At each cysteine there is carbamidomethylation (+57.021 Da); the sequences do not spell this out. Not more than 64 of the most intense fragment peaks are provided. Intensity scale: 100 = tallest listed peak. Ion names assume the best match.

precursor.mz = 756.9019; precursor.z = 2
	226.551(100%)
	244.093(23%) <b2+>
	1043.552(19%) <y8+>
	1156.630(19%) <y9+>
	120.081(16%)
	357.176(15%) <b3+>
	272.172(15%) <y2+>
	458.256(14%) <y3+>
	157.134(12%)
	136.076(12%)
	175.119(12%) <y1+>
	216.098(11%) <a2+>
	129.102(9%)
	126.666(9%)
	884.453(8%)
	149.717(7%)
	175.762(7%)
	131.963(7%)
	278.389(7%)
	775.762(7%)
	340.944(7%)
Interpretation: NEIISQAWLWPR
Confidence: almost certain, 99%
Also possible: -
Modified residues: none; Molecular formula: C71H105N19O18; Monoisotopic mass: 1511.7885 Da; Mass error: +0.5 ppm; Intensity explained: 38%; Backbone bonds with an ion: 6 of 11; Residues whose order the peaks leave open: N1-E2, S5-L9

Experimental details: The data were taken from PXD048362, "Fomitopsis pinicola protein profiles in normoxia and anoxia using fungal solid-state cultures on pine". The sample originates from Fomitopsis pinicola. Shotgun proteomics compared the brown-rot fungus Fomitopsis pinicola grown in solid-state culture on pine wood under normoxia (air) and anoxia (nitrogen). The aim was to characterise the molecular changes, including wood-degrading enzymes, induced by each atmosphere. Peptides were generated by digestion with trypsin. Run on Orbitrap Exploris 480.